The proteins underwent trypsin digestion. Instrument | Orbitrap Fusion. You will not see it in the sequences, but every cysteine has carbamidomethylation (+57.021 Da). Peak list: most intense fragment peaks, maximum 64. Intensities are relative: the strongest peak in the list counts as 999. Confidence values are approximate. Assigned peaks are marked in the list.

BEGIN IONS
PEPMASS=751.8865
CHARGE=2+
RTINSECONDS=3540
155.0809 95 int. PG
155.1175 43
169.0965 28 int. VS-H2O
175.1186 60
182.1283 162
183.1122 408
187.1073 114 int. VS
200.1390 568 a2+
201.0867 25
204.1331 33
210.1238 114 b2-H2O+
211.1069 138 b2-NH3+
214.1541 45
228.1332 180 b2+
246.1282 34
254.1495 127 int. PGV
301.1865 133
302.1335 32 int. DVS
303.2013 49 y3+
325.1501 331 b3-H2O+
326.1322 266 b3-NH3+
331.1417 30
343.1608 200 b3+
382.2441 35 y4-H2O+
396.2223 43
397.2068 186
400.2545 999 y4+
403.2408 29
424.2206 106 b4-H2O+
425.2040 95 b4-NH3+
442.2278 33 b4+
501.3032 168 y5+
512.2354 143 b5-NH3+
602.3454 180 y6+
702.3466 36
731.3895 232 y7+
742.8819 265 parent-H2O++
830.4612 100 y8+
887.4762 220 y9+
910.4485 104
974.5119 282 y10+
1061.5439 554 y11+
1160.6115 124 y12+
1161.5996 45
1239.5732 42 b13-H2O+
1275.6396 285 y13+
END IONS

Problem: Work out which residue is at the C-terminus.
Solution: Lysine (K).

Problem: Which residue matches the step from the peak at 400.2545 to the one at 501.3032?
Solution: Delta = 101.0487; match: threonine (T) (residue mass 101.0477).

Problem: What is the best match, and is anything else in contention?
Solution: QVDVSSGVETTPGVK (99%)

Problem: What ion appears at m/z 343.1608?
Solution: Peak m/z 343.1608 -> b3+: the first 3 residues (QVD), charge 1+.